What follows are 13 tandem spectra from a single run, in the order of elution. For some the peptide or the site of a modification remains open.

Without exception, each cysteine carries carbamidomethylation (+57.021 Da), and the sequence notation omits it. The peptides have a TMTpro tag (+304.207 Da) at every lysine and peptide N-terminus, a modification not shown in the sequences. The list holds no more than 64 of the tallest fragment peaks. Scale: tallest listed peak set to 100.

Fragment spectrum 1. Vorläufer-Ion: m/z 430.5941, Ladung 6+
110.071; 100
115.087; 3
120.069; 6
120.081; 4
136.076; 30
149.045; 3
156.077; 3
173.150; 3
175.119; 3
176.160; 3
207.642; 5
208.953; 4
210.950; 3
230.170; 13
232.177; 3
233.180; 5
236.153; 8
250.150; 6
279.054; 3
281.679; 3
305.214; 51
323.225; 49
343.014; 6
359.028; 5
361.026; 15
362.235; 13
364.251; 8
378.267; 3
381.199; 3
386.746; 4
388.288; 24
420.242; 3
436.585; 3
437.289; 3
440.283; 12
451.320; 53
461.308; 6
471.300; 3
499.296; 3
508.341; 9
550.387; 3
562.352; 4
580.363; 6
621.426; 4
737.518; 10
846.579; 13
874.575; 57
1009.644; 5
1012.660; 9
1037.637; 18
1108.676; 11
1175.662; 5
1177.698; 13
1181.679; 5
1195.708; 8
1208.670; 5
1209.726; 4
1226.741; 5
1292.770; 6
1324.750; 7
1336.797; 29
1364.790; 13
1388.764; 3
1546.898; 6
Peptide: KHYASEEIKEK
ID confidence: 0.98
Close rivals: none close
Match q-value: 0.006
From protein: Spectrin beta chain (Sptbn1, A6JQC5)
Location: 1981-1991
Residues the ladder does not order: E7-I8
Identified fragments:
imm(H)	110.071
imm(Y)	136.076
y2-H2O++	281.679
intact tag	305.214
y1	451.320
y2-H2O	562.352
y2	580.363
b1	737.518
a2	846.579
b2	874.575
a3	1009.644
y3	1012.660
b3	1037.637
b4	1108.676
b5-H2O	1177.698
b5	1195.708
b6	1324.750

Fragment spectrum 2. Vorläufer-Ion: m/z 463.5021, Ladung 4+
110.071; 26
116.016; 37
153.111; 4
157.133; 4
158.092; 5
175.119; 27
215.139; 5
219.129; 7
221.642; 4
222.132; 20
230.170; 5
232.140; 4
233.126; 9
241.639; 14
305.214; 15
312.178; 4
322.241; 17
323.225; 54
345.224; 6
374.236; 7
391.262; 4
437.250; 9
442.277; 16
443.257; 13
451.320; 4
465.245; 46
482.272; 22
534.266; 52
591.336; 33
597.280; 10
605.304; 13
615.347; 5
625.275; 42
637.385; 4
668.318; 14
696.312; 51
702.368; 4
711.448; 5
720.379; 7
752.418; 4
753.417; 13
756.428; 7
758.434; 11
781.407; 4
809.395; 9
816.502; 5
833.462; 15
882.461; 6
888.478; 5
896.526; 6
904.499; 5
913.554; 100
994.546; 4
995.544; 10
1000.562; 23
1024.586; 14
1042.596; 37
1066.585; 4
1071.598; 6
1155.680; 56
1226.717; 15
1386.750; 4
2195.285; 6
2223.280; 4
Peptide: no confident match

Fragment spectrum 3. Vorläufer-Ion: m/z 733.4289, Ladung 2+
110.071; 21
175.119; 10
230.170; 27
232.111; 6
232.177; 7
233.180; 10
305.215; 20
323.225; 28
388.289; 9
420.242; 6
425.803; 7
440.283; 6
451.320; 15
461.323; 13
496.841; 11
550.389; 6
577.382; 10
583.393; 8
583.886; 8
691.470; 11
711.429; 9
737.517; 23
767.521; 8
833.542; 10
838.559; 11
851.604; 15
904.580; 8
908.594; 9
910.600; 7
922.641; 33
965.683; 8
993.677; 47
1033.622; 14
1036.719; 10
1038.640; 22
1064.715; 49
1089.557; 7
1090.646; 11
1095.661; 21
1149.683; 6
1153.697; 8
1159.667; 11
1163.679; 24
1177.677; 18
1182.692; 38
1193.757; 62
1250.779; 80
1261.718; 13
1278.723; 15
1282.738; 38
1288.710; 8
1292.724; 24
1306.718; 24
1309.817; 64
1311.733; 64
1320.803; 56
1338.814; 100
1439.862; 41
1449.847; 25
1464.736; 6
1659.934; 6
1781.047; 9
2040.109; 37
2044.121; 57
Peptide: no peptide assigned

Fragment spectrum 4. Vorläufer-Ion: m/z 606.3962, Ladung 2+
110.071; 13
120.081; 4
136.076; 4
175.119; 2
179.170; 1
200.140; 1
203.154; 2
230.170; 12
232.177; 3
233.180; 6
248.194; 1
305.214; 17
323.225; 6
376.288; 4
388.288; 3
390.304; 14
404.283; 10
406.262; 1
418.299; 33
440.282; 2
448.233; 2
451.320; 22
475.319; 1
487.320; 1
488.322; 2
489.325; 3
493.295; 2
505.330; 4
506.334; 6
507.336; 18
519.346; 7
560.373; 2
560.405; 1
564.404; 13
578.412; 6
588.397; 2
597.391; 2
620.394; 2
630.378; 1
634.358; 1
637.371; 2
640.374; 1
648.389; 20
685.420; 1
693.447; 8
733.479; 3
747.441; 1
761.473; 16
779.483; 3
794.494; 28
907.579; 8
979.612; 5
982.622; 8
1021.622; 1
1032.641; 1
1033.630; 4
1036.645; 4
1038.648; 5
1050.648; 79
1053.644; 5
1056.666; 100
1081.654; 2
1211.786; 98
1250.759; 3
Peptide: no reliable match

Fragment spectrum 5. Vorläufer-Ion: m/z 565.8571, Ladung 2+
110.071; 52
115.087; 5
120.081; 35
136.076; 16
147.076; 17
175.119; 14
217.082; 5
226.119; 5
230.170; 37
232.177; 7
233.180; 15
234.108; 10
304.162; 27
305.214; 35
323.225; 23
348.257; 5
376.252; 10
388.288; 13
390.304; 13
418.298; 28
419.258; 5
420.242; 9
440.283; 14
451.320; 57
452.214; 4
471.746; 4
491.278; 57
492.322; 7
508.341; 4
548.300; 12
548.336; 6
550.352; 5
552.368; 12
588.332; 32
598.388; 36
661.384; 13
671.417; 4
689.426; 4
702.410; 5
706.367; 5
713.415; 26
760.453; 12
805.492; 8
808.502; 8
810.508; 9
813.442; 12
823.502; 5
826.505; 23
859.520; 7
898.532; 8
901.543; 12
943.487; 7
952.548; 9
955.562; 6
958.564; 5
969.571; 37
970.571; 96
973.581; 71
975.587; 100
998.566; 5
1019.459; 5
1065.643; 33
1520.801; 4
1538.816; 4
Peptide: not identified

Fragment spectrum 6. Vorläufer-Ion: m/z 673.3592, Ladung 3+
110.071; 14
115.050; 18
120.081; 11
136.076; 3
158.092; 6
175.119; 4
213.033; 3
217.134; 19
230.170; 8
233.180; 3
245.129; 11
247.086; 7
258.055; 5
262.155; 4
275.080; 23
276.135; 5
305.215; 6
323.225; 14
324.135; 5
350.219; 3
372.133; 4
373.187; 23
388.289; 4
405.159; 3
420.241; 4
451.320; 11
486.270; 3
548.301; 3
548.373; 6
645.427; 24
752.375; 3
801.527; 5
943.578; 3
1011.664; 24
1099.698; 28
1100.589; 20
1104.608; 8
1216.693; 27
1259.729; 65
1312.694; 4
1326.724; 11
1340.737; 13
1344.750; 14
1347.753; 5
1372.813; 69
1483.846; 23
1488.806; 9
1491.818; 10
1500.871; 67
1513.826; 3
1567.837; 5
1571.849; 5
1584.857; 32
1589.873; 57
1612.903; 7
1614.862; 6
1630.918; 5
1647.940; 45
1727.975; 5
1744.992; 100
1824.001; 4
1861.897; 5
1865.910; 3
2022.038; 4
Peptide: not identified

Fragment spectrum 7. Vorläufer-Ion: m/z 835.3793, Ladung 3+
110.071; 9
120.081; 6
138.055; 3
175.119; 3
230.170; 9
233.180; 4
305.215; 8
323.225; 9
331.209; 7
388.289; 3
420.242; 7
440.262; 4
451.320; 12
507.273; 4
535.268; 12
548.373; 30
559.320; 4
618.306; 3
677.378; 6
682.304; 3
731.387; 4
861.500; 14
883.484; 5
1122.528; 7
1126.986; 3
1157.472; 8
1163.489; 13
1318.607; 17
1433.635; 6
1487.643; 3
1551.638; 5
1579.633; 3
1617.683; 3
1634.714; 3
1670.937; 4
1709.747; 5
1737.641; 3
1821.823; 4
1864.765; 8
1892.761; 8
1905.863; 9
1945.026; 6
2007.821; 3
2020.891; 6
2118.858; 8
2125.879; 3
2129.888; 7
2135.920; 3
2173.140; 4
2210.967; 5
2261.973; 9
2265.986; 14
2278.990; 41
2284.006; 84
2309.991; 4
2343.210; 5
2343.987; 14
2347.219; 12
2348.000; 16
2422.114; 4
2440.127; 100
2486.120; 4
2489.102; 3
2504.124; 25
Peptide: not identified

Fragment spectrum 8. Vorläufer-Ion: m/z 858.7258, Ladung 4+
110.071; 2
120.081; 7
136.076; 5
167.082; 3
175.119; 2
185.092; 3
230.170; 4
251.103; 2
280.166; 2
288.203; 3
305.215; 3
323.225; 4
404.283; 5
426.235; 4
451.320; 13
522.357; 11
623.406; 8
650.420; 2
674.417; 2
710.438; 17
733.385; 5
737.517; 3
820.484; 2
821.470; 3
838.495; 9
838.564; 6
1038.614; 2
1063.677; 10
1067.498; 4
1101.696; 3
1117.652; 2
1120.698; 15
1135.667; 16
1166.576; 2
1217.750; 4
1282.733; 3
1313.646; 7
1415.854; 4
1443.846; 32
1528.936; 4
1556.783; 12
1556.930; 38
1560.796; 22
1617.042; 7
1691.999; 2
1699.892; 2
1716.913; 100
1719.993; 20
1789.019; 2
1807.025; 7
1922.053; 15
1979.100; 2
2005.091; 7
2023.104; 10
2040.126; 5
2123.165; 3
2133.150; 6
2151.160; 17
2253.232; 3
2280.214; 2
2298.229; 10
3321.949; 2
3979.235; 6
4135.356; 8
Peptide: unassigned

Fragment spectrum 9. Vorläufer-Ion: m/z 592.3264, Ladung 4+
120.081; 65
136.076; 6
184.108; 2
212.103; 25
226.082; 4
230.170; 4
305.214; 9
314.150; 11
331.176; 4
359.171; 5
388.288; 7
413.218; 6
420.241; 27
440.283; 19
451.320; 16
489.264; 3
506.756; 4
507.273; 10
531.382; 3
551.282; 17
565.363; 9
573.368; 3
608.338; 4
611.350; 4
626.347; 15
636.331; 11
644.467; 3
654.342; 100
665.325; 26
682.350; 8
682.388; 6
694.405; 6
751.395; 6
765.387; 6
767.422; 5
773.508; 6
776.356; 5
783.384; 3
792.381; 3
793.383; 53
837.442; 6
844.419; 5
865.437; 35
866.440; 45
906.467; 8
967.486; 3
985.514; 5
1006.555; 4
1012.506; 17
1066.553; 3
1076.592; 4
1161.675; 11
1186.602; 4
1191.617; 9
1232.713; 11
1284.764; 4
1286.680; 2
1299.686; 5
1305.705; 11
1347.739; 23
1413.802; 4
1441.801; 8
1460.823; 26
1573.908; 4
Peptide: not identified

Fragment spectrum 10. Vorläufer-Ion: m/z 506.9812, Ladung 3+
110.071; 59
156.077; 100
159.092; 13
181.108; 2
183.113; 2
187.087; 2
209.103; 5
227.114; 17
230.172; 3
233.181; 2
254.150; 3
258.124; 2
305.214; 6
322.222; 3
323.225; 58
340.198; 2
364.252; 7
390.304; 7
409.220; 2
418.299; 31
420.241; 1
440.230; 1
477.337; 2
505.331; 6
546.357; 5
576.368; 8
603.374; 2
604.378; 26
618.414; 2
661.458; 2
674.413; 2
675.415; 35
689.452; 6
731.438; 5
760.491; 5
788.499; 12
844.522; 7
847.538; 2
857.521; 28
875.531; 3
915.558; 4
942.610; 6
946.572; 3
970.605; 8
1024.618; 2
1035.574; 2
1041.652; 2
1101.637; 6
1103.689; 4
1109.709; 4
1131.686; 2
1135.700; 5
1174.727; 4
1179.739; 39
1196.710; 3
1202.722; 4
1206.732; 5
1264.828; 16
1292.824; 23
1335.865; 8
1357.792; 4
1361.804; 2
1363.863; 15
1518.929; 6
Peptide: unknown

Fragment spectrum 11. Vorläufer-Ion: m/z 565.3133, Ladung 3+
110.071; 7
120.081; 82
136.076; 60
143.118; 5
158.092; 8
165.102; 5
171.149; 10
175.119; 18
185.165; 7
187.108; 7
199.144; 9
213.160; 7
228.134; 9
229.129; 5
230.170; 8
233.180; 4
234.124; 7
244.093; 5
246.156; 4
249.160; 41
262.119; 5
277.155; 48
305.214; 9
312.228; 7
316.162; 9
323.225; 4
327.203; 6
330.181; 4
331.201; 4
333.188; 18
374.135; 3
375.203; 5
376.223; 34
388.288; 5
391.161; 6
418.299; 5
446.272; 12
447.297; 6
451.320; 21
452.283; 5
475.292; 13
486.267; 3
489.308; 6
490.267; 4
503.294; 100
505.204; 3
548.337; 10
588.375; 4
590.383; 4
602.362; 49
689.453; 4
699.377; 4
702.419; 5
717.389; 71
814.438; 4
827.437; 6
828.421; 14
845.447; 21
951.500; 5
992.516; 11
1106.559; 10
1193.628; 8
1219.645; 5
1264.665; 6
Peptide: none found

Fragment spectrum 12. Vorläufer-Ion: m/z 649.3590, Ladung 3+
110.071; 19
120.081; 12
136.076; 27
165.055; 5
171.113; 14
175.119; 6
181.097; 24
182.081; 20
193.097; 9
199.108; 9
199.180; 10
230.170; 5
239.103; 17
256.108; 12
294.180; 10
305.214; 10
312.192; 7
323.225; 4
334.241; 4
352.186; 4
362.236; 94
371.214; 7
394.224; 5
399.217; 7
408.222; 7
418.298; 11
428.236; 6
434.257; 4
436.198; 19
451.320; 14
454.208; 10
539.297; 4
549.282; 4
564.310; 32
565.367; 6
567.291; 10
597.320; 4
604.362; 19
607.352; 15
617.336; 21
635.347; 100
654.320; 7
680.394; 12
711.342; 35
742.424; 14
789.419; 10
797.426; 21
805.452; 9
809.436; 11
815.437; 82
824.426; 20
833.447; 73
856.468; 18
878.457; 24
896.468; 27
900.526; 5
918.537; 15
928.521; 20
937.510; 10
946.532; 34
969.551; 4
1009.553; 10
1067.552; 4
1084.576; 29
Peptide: LFDESILIGSGYTAR
ID confidence: 0.99
Close rivals: none close
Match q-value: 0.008
From protein: Transformation/transcription domain-associated protein (Trrap, A0ABK0M266)
Location: 354-368
Residues the ladder does not order: G11-A14
Identified fragments:
imm(F)	120.081
imm(Y)	136.076
y1	175.119
intact tag	305.214
b1	418.298
y5-H2O	549.282
b2	565.367
y5	567.291
y6	654.320
b3	680.394
y7	711.342
b4	809.436
y8	824.426
b5-H2O	878.457
b5	896.468
y9	937.510
b6	1009.553

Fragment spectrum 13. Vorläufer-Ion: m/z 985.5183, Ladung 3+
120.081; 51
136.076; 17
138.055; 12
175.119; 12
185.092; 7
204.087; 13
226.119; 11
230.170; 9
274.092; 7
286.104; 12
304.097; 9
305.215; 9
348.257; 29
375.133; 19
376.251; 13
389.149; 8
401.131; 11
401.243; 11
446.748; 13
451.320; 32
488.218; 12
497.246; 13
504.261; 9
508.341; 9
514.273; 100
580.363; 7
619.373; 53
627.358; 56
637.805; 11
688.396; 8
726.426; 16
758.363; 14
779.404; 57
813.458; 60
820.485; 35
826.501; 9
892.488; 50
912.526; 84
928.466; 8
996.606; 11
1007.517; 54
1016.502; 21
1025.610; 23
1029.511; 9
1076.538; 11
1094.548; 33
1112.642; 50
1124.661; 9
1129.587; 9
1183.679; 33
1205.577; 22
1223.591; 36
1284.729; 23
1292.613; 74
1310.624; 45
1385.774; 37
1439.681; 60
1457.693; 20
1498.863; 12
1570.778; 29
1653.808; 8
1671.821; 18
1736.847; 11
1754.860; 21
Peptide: no peptide assigned

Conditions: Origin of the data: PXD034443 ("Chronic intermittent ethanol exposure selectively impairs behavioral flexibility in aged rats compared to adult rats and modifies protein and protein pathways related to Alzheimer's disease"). In terms of species, the sample is from Rattus norvegicus. Recorded for this sample: material: hippocampus; time: young adult (8 weeks old at start); tmt mix: ethanol gavage and water gavage rats; fraction: 9. Protein digestion was performed with trypsin. Data acquired on Q Exactive HF.